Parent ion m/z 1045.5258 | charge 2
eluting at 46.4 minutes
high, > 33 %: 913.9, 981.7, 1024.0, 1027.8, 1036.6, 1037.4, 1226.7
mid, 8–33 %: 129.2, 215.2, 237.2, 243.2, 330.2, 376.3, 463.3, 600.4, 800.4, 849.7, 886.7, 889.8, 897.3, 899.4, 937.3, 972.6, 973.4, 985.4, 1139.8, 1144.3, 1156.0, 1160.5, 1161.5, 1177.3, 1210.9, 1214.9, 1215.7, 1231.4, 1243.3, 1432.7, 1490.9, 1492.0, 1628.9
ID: TYQGSYGFRLGFLHSGTAK, 0.90
Cleavages seen: 8 of 18 | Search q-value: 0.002 | Protein match: Cellular tumor antigen p53 (TP53, P04637) | Protein positions: 102-120 | Measured neutral mass: 2089.037 Da | Order not shown by the fragments: T1-Y2, G4-L13
Assigned peaks:
  376.3 y4
  463.3 y5
  600.4 y6
  849.7 y16++
  913.9 y17++
  1490.9 b13
  886.7 b16++
  937.3 b17++
  972.6 b18++
  129.2 y1-H2O
  899.4 y9-H2O
  237.2 a2
  1036.6 precursor-H2O++
  1037.4 precursor-NH3++
  1492.0 b13 13C

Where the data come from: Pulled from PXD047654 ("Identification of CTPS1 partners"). Sample origin: Homo sapiens. The study asks which proteins associate with the CTP synthetase CTPS1. GFP-tagged CTPS1 or GFP alone was stably expressed in CTPS1-knockout HEK293T cells and pulled down with anti-GFP beads for interactor identification by LC-MS/MS, with four independent samples per bait. Conditions of this sample: strain: HEK293T; material: cells; extract: GFP-Trap immunoprecipitate, on-bead tryptic digest. Protease for the digest: trypsin. Peptides were fragmented with HCD and the spectra were recorded on Orbitrap Fusion. Fragment m/z values are accurate only to about 0.5.